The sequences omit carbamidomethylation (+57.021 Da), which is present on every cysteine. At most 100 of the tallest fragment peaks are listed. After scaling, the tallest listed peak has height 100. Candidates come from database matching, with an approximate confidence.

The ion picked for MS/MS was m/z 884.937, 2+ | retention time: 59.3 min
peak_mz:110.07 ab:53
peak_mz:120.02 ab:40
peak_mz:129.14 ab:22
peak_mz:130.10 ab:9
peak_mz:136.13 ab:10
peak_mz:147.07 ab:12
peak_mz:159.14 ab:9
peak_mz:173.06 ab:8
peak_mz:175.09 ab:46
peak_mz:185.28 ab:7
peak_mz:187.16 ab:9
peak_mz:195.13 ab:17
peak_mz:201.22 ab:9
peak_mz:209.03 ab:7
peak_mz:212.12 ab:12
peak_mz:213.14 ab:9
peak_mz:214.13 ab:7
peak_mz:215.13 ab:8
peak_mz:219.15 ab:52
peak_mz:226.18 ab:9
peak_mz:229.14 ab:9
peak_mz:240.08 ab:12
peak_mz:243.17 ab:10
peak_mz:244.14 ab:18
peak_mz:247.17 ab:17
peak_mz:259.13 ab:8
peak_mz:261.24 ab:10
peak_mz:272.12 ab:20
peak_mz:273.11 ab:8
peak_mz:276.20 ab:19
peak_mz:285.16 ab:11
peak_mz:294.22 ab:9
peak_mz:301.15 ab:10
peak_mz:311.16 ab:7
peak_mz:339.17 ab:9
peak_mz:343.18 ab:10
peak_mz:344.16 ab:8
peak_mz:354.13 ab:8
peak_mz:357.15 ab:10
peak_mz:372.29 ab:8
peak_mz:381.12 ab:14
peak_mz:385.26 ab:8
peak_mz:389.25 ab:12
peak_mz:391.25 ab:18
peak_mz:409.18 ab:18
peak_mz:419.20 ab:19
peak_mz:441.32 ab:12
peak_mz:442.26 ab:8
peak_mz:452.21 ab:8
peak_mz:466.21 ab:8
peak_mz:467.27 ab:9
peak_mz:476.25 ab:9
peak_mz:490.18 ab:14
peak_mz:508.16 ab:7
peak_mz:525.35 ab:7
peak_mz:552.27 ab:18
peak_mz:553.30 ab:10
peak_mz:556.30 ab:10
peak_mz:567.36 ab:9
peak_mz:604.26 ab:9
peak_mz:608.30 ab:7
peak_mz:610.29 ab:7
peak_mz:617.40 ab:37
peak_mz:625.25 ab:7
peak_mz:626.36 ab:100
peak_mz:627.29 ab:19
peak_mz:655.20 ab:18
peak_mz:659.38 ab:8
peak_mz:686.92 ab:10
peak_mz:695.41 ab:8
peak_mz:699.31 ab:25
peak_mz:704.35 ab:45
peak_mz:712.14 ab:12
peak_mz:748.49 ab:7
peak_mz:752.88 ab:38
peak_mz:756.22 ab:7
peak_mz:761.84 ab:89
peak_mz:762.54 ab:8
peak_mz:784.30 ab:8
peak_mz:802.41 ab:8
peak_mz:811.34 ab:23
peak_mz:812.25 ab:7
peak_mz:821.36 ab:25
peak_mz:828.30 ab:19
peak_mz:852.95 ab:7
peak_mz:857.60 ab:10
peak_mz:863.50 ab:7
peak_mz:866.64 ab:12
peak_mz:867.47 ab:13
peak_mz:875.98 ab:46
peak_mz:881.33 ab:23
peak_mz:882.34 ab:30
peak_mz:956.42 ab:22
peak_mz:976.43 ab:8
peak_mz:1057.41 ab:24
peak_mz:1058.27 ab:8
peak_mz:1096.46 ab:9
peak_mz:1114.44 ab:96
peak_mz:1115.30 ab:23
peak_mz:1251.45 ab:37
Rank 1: FVN[Deamidated]GVHGTQEFYLTR, 0.98
Modified residues: deamidation on N3; Monoisotopic mass: 1767.8580 Da; Protein: Uncharacterized protein (SPN3US_0083, G5DEH6); Position in protein: 60-74; Precursor neutral mass: 1767.859 Da
Peak labels: y1 (175.09), y2 (276.20), y3 (389.25), y4 (552.27), y5 (699.31), y6 (828.30), y7 (956.42), y8 (1057.41), y9 (1114.44), y10 (1251.45), y10²⁺ (626.36), y12²⁺ (704.35), y13²⁺ (761.84), b2 (247.17), b4 (419.20), b6 (655.20), b7 (712.14), y2-NH3 (259.13), y9-H2O (1096.46), y10-H2O²⁺ (617.40), b2-H2O (229.14), a2 (219.15), a5 (490.18), y6-NH3 or y14²⁺ (811.34), p-H2O²⁺ (875.98), immonium H (110.07), immonium Y (136.13), y8 13C (1058.27), y9 13C (1115.30)

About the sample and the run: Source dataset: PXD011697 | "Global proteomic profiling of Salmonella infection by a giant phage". This one is from Salmonella phage SPN3US. Conditions of this sample: material: cells; medium: M9CA medium with glucose. The digest was prepared with trypsin. Measurements were performed with Orbitrap Fusion Lumos as the instrument. Expect fragment mass errors of up to 0.5 m/z.